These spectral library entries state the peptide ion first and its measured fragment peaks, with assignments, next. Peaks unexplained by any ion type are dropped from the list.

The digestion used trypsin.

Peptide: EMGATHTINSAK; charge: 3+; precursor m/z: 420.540
110.071(100.00) "immonium H"
147.111(50.53) "y1"
233.095(15.77) "a2"
305.183(11.67) "y3"
532.315(14.45) "y5"
633.357(55.35) "y6"
752.406(21.17) "y7-H2O"
770.418(43.41) "y7"
853.453(22.09) "y8-H2O"
871.470(32.63) "y8"
981.513(40.35) "y10-H2O"
999.524(79.65) "y10"
1130.565(11.21) "y11"
Conf.: 99%

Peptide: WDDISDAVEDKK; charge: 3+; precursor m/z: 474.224
102.055(5.96) "immonium E"
129.101(85.35) "y1-H2O"
147.113(19.34) "y1"
159.090(100.00) "immonium W"
201.122(35.84) "IS internal"
203.064(9.27) "SD internal"
229.118(6.11) "DI internal"
231.062(12.19) "DD internal"
257.197(6.92) "y2-H2O"
275.208(46.66) "y2"
298.141(7.12) "DIS-H2O internal"
302.115(4.97) "b2"
316.150(7.87) "DIS internal"
373.172(8.82) "EDK internal"
390.235(22.20) "y3"
417.138(18.41) "b3"
501.267(21.64) "y4-H2O"
519.276(55.18) "y4"
618.346(36.33) "y5"
689.382(25.71) "y6"
804.412(19.24) "y7"
891.442(48.41) "y8"
Conf.: 99%

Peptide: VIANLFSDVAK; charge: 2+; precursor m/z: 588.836
120.080(41.02) "immonium F"
129.101(15.52) "y1-H2O"
185.163(100.00) "a2"
213.157(36.72) "b2"
218.147(6.07) "y2"
299.171(10.97) "IAN internal"
317.218(7.07) "y3"
432.243(7.14) "y4"
519.279(17.21) "y5"
666.346(39.28) "y6"
779.430(18.42) "y7"
893.472(27.37) "y8"
947.484(9.24) "y9-NH3"
964.509(89.55) "y9"
1077.590(7.76) "y10"
Conf.: 99%

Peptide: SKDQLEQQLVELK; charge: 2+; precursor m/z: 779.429
129.102(39.72) "y1-H2O"
147.110(6.65) "y1"
260.197(6.61) "y2"
371.232(3.03) "y3-H2O"
389.240(5.97) "y3"
488.309(3.28) "y4"
601.389(1.96) "y5"
957.472(3.06) "b8"
1070.548(4.91) "b9"
1169.619(4.81) "b10"
1298.659(7.30) "b11"
1324.709(1.89) "y11-H2O"
1342.722(12.32) "y11"
1411.743(2.07) "b12"
1470.817(3.04) "y12"
1557.851(100.00) "precursor"
Conf.: 99%

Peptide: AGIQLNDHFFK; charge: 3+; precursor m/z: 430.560
101.071(74.57) "a2"
110.071(37.33) "immonium H"
120.081(100.00) "immonium F"
130.087(31.30) "y1-NH3"
214.154(24.98) "a3"
294.182(38.53) "y2"
441.251(30.81) "y3"
578.310(44.88) "y4"
693.334(32.51) "y5"
807.377(85.59) "y6"
920.463(78.87) "y7"
1031.496(41.85) "y8-NH3"
1048.523(23.19) "y8"
Conf.: 99%